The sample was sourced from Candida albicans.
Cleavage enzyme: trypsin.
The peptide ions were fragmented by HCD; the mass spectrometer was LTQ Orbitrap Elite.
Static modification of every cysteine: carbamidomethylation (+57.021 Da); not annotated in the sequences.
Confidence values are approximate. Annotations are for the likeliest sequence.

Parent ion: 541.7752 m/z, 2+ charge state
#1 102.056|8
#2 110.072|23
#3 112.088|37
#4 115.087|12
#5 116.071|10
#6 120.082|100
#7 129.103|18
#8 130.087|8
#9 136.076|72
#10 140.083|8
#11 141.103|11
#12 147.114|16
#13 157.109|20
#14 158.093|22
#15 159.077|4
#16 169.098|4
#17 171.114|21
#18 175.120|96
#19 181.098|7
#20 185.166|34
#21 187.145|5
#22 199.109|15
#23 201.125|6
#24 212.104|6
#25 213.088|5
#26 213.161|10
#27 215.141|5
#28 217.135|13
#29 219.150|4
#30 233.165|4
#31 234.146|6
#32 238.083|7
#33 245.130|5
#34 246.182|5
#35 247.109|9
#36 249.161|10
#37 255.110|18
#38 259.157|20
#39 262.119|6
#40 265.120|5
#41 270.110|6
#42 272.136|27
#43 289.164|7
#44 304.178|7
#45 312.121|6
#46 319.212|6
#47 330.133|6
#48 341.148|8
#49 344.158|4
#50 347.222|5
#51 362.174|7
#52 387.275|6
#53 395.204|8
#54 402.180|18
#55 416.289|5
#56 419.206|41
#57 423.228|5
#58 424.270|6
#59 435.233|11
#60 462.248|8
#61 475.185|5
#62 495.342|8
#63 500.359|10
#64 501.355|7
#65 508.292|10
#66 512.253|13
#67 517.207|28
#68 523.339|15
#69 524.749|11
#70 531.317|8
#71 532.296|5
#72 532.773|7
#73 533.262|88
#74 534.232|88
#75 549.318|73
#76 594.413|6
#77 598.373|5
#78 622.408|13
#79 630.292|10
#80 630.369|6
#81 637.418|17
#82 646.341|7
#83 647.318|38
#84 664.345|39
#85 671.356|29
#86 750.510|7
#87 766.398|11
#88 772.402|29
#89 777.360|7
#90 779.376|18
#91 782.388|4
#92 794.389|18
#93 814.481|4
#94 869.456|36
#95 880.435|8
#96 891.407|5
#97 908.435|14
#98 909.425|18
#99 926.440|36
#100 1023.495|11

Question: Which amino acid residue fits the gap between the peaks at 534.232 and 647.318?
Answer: Taking the difference yields 113.086, in agreement with leucine or isoleucine (L/I), residue mass 113.084.

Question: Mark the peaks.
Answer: 120.082 = imm F | 175.120 = y1 | 534.232 = b4 | 533.262 = p-NH3^2+ | 549.318 = y4 | 419.206 = b3 | 664.345 = y5 | 647.318 = b5 | 112.088 = imm R-NH3 | 926.440 = y7 | 517.207 = b4-NH3 | 272.136 = y2-NH3 | 158.093 = y1-NH3 | 157.109 = y1-H2O | 794.389 = b6 | 402.180 = b3-NH3 | 779.376 = y6 | 908.435 = b7 | 766.398 = a6 | 630.292 = b5-NH3 | 880.435 = a7 | 289.164 = y2 | 532.773 = p-H2O^2+ | 304.178 = b2 | 646.341 = y5-H2O | 777.360 = b6-NH3 | 262.119 = internal FN | 532.296 = y4-NH3 | 891.407 = b7-NH3

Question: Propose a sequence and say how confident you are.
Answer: RFDDLFNR
Est. probability: 99%

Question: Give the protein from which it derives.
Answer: 37 kDa cell surface protein (CSP37, P53707), residues 313 to 320 (not unique: other genes encoding it, 1).